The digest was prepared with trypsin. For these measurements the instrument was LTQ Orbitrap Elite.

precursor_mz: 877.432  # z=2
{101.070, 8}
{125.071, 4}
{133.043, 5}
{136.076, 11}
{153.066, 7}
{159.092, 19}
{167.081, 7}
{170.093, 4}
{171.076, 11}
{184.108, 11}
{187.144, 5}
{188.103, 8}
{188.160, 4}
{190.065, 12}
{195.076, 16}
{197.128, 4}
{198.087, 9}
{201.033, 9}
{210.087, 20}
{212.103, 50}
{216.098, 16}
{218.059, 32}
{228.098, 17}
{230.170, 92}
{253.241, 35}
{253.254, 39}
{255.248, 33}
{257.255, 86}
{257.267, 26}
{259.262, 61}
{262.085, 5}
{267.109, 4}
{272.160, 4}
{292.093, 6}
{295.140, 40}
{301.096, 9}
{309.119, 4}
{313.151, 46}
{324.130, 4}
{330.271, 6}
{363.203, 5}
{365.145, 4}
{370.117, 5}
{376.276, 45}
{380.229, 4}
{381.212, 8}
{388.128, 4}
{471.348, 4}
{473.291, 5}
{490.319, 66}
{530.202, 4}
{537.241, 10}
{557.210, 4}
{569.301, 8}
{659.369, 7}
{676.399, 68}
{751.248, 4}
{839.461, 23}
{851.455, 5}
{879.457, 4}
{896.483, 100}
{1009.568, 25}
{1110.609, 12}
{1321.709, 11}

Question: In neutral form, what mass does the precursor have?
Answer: Taking the proton mass 1.00728 off the m/z and then multiplying by 2 gives 1752.849 Da.

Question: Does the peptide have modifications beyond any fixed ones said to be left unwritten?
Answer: Yes, it carries carbamidomethylation on C2 and a TMT 6/10/11-plex tag on K13.

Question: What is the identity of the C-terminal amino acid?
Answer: Lysine, symbol K.

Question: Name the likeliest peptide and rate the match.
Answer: GC[Carbamidomethyl]TNPNTIGYWNK[TMT6plex]
How sure: secure

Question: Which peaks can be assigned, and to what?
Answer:
mz,ion
133.043,immonium C(cam)
136.076,immonium Y
159.092,immonium W
190.065,a(2)
218.059,b(2)
230.170,intact tag
272.160,internal TIG
295.140,internal TNP-H2O
301.096,b(3)-H2O
313.151,internal TNP
376.276,y(1)
473.291,y(2)-NH3
490.319,y(2)
530.202,b(5)
659.369,y(3)-NH3
676.399,y(3)
839.461,y(4)
879.457,y(5)-NH3
896.483,y(5)
1009.568,y(6)
1110.609,y(7)
1321.709,y(9)

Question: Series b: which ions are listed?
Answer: b2 and b5.

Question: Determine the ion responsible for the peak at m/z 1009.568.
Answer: What appears at m/z 1009.568 is y(6), namely the last 6 residues (IGYWNK), charge 1+.

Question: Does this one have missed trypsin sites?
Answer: It has none.

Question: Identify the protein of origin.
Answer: lysozyme (MGAL_10B079297, A0A8B6D5E9), residues 631 to 643 (other genes whose proteins hold it: 2).